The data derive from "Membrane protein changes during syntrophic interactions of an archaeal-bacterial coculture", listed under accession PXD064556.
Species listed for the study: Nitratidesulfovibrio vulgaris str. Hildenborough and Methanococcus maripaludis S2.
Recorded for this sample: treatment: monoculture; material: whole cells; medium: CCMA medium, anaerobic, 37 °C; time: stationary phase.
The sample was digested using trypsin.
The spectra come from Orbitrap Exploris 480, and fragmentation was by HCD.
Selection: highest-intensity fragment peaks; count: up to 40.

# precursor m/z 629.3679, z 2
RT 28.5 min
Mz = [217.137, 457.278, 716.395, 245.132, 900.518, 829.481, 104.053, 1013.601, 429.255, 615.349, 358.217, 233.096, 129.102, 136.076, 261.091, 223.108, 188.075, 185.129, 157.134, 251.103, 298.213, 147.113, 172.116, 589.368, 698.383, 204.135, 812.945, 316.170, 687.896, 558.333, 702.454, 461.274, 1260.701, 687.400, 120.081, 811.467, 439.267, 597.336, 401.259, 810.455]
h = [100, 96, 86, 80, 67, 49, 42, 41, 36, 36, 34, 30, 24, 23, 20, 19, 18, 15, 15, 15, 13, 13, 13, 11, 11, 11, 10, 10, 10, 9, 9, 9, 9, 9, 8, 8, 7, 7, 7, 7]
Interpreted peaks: [(147.113, "y1"), (204.135, "y2"), (457.278, "y5"), (615.349, "y7"), (716.395, "y8"), (829.481, "y9"), (900.518, "y10"), (1013.601, "y11"), (245.132, "b2"), (358.217, "b3"), (429.255, "b4"), (129.102, "y1-H2O"), (597.336, "y7-H2O"), (698.383, "y8-H2O"), (811.467, "y9-H2O"), (217.137, "a2"), (401.259, "a4"), (157.134, "IA-CO internal"), (185.129, "IA internal"), (298.213, "IIA internal"), (104.053, "imm. M")]
First choice: MIIAITGTPGVGK (prob. 0.99)
Molecular formula: C56H100N14O16S
Calculated mass: 1256.7162 Da
Error: +4.0 ppm
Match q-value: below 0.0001
Protein match: Putative adenylate kinase (MmarC7_0782, A6VHC3)
Location: 1-13
Protein's organism: Methanococcus maripaludis
Order taken from the database: M1-I2, G7-T8, P9-V11